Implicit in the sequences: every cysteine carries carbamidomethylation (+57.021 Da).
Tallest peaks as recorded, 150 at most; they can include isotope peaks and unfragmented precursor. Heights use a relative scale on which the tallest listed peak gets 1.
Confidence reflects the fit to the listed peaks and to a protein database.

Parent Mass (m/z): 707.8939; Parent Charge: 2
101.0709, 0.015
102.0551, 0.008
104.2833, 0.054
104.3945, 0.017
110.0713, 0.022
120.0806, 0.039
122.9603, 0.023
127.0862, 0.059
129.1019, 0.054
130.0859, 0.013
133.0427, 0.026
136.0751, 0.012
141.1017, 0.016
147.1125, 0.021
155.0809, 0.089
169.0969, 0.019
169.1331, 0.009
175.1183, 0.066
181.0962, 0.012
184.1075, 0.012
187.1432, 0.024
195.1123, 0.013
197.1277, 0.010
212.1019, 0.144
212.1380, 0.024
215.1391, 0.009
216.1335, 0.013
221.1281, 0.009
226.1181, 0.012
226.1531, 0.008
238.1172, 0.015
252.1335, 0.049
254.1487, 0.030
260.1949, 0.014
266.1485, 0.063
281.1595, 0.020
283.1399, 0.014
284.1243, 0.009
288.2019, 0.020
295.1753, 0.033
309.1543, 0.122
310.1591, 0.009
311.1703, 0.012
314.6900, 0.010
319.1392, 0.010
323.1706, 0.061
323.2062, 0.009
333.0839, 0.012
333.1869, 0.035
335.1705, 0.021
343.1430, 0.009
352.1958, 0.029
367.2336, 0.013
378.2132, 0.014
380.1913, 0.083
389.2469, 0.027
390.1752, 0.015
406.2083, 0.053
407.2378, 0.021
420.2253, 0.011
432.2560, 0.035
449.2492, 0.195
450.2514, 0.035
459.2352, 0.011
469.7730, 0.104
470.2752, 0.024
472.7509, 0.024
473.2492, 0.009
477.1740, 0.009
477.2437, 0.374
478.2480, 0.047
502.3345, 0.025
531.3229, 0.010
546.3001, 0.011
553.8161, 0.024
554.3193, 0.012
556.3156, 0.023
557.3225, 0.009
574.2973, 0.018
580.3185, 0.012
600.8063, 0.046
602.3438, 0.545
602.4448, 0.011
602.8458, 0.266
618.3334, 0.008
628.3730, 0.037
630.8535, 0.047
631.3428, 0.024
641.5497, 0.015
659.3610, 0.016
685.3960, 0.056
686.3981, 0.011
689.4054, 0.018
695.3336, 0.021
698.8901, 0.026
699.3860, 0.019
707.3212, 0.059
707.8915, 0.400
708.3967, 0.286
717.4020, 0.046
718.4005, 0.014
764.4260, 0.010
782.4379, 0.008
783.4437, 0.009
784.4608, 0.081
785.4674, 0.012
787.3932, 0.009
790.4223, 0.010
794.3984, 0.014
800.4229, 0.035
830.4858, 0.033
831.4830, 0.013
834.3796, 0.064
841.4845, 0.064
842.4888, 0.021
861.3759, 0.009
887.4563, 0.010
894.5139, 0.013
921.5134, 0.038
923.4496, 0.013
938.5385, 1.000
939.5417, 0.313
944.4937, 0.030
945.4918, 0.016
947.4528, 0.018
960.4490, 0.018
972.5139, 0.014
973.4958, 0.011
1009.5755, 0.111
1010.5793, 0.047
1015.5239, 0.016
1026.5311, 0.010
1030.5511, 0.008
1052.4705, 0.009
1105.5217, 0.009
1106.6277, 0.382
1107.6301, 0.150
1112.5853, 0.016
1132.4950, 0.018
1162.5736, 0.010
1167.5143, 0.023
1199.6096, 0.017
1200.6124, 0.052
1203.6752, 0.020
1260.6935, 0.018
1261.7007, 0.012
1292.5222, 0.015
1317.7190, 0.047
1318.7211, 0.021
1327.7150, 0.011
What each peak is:
- y1 +R, 175.1183
- y2 +L, 288.2019
- y3 +T, 389.2469
- y4 +L, 502.3345
- y7 +PGQ, 784.4608
- y8 +G, 841.4845
- y9 +P, 938.5385
- y9++, 469.7730
- y10 +A, 1009.5755
- y11 +P, 1106.6277
- y11++, 553.8161
- y12 +P, 1203.6752
- y12++, 602.3438
- y13 +G, 1260.6935
- y13++, 630.8535
- y14 +G, 1317.7190
- y14++, 659.3610
- b2 +PG, 155.0809
- b3 +G, 212.1019
- b4 +P, 309.1543
- b5 +P, 406.2083
- b6 +A, 477.2437
- b7 +P, 574.2973
- b12, 1026.5311
- y9-NH3, 921.5134
- b6-H2O, 459.2352
- a2, 127.0862
- a3, 184.1075
- a4, 281.1595
- a5, 378.2132
- a6, 449.2492
- a7, 546.3001
- precursor-H2O++, 698.8901
- precursor++, 707.8915
- int. PA-CO, 141.1017
- int. PA, 169.0969
- int. LT-CO, 187.1432
- int. PP, 195.1123
- int. LT-H2O, 197.1277
- int. LT, 215.1391
- int. APG, 226.1181
- int. GPP, 252.1335
- int. PPA, 266.1485
- int. PGQ, 283.1399
- int. GPPA, 323.1706
- int. PPAPG, 420.2253
- Q immonium, 101.0709
- b4 13C, 310.1591
- a6 13C, 450.2514
- y9++ 13C, 470.2752
- b6 13C, 478.2480
- y11++ 13C, 554.3193
- y12++ 13C, 602.8458
- precursor-H2O++ 13C, 699.3860
- precursor++ 13C, 708.3967
- y7 13C, 785.4674
- y8 13C, 842.4888
- y9 13C, 939.5417
- y10 13C, 1010.5793
- y11 13C, 1107.6301
- y13 13C, 1261.7007
- y14 13C, 1318.7211
Rank 1: PGGPPAPGPGQLTLR
Confidence: confident, 99%
Mods: none | Calculated monoisotopic mass: 1413.7728 Da | Error: +0.3 ppm | Bond coverage: 12 of 14 | Protein: Synaptic vesicle membrane protein VAT-1 homolog (VAT1, A0A8C0LX65) | Organism: Canis lupus

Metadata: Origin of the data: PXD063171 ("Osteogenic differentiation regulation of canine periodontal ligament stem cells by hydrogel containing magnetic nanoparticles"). This one is from Canis lupus lupus. Conditions of this sample: material: periodontal ligament stem cells. Enzyme: trypsin. The data come from Q Exactive.